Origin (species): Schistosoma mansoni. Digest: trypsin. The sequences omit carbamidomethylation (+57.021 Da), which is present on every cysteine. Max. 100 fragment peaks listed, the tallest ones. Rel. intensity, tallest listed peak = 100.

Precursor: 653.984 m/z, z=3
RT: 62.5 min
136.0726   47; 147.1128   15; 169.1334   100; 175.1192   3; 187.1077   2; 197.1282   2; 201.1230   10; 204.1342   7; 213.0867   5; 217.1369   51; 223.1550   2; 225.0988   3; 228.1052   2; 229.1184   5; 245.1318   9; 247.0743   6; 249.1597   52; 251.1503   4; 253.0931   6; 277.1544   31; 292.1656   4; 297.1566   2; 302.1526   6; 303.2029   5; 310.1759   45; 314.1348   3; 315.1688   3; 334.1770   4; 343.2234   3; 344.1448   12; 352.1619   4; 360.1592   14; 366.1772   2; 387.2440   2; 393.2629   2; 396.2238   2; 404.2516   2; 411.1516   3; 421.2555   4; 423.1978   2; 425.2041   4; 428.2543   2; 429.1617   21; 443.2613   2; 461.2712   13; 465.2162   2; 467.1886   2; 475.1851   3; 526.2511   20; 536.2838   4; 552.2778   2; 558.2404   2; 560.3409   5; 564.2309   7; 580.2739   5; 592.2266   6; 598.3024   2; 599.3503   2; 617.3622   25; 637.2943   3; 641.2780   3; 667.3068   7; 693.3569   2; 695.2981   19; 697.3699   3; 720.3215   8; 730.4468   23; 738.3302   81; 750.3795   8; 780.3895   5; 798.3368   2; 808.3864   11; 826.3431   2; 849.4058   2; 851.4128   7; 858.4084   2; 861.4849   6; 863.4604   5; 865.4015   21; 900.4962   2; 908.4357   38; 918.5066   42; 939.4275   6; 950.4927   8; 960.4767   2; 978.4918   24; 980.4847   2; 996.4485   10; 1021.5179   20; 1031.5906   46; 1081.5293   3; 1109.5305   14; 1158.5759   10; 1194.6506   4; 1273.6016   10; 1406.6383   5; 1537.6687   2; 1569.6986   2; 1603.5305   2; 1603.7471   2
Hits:
  LMDLDVDHLGIPDTDYK, 99%
Molecular formula: C86H134N20O30S
Monoisotopic mass: 1958.9295 Da
Bonds covered: 13 of 16
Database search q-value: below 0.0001
Matched peaks:
147.11	y1
217.14	a2
245.13	b2
292.17	y2-H2O
310.18	y2
314.13	internal PDT
344.14	internal DLD
352.16	internal VDH
360.16	b3
366.18	internal DHL
421.26	internal HLGI
423.20	internal DHLG
425.20	y3
429.16	internal PDTD
467.19	internal DVDH
475.19	internal MDLD
526.25	y4
592.23	internal PDTDY
641.28	y5
720.32	y6-H2O
738.33	y6
849.41	y15-H2O²⁺
851.41	y7
858.41	y15²⁺
908.44	y8
939.43	b8
1021.52	y9
1081.53	a10
1109.53	b10
1158.58	y10
1273.60	y11
Probable second peptide in the scan: IYLGMLGVGTVGK, 2+, precursor 654.37. Ions: y2 204.13, b2 277.15, y3 303.20, y4 404.25, y5 461.27, y6 560.34, y7 617.36, y8 730.45, y9 861.48, y10 918.51, y11 1031.59, y12 1194.65